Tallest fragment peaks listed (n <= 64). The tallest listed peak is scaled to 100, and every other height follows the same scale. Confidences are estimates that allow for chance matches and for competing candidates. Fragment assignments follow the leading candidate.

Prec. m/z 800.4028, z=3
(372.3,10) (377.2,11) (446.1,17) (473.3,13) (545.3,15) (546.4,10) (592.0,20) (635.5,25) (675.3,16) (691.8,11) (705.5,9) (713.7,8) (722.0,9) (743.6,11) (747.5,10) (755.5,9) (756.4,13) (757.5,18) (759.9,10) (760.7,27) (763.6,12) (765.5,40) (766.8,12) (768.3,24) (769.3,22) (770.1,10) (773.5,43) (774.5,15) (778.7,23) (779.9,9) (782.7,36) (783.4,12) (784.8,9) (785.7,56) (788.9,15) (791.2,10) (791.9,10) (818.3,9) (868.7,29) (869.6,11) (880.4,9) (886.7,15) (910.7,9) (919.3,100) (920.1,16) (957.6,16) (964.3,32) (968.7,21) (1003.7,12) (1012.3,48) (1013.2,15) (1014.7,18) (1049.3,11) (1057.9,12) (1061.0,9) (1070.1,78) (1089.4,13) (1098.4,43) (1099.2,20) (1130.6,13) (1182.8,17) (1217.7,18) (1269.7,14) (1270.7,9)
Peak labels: {"y4": 372.3, "y5 +T": 473.3, "y8 +GKD": 773.5, "y9 +I": 886.7, "y10 +A": 957.6, "y11 +G": 1014.7, "y13 +PA": 1182.8, "y13^2": 592.0, "y14 +S": 1269.7, "y14^2": 635.5, "y16^2 +HI": 760.7, "y17^2 +D": 818.3, "y18^2 +T": 868.7, "y19^2 +T": 919.3, "y20^2 +V": 968.7, "y21^2 +S": 1012.3, "y23^2 +GD": 1098.4, "b3 +[Carbamidomethyl]-FGD": 377.2, "b7": 765.5, "b8 +D": 880.4, "b10 +HI": 1130.6, "b11 +S": 1217.7, "b14^2 +PAG": 722.0, "b15^2 +A": 757.5, "b19^2": 964.3, "y8-H2O": 755.5, "b5-H2O": 545.3, "y8 isotope": 774.5, "y14 isotope": 1270.7}
Ranked matches: {"[Carbamidomethyl]-FGDSVTTDHISPAGAIGKDTPAGK": "moderate"}

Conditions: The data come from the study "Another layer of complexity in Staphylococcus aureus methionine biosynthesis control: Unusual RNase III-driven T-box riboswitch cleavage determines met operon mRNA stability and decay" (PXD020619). The sample under study is from Staphylococcus aureus subsp. aureus str. Newman. Proteolytic enzyme: trypsin. Fragmentation = CID. The fragment scans are low resolution (about ±0.5 m/z).